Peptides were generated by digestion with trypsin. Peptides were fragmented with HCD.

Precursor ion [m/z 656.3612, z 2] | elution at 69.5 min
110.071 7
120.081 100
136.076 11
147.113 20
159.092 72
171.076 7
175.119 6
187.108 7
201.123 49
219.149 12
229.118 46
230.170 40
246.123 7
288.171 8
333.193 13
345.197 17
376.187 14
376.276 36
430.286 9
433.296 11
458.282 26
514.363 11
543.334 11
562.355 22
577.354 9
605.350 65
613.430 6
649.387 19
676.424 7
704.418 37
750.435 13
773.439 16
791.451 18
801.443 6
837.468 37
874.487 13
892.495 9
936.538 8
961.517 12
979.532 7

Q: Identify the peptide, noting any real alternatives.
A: {"DLFVSTSWK(+229.16)": "confident"}

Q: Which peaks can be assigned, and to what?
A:
* 120.081 = immonium F
* 159.092 = immonium W
* 187.108 = internal VS
* 201.123 = a2
* 229.118 = b2
* 230.170 = whole tag
* 376.187 = b3
* 376.276 = y1
* 562.355 = y2
* 649.387 = y3
* 750.435 = y4
* 837.468 = y5
* 936.538 = y6

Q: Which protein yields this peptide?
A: Ferroptosis suppressor protein 1 (AIFM2, Q9BRQ8), residues 358 to 366.

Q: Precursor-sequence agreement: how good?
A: Theoretical m/z = 656.3609, thus error = +0.4 ppm.

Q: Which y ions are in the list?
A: y1, y2, y3, y4, y5 and y6.